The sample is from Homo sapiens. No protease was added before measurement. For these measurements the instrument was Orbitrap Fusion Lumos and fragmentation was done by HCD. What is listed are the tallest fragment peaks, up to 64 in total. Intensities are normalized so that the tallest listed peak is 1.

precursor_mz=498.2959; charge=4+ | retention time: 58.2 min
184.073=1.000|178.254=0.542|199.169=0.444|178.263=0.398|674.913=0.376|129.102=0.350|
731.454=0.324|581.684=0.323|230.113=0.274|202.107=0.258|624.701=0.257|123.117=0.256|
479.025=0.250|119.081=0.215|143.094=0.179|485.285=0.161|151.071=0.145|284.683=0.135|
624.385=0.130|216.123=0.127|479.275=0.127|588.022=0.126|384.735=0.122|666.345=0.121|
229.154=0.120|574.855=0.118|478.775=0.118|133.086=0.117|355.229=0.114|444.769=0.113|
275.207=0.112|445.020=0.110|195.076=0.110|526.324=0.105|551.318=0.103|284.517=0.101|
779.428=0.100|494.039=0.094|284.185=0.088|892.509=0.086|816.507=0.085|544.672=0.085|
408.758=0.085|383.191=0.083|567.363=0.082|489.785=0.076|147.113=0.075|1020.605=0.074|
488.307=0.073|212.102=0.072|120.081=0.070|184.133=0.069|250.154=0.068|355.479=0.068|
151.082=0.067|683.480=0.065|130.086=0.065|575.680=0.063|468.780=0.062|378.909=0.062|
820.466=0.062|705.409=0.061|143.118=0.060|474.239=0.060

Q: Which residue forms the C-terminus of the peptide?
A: Lysine, K.

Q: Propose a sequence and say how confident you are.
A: TQEGIITVKKLLDFEKK (confident)

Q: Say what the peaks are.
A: 120.081 = imm(F), 129.102 = y1-H2O, 130.086 = y1-NH3, 147.113 = y1, 212.102 = b2-H2O, 230.113 = b2, 275.207 = y2, 408.758 = y14++++, 494.039 = parent-NH3++++, 544.672 = y14+++, 551.318 = y4, 574.855 = y9++, 624.385 = y10++, 666.345 = y5, 674.913 = y11++, 731.454 = y12++, 779.428 = y6, 816.507 = y14++, 892.509 = y7, 1020.605 = y8